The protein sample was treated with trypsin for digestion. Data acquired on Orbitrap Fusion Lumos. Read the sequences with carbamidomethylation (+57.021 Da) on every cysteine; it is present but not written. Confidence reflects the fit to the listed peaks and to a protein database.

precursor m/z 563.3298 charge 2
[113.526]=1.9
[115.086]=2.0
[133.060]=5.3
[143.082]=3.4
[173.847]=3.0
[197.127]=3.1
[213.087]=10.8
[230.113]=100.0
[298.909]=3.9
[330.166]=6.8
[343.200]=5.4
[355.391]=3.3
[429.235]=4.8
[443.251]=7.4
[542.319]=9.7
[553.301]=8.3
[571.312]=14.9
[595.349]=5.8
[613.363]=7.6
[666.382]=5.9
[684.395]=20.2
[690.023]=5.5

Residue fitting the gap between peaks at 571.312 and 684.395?
Gap 113.083: leucine or isoleucine (L/I), residue mass 113.084.

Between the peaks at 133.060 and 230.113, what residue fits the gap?
The spacing of 97.053 matches proline (P), whose residue mass is 97.053.

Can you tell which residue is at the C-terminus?
Asparagine, symbol N.

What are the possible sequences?
AAVDTLIVIPN
Confidence: almost certain, 99%

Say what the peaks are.
115.086 is a2, 133.060 is y1, 143.082 is b2, 213.087 is y2-17, 230.113 is y2, 330.166 is internal-DTL, 343.200 is y3, 429.235 is internal-VDTL, 443.251 is internal-DTLI, 553.301 is b6-18, 571.312 is b6, 666.382 is b7-18, 684.395 is b7

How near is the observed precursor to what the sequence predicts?
The calculated m/z is 563.3293, so the error is +0.8 ppm.

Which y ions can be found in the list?
y1, y2 and y3.

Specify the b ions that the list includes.
b2, b6 and b7.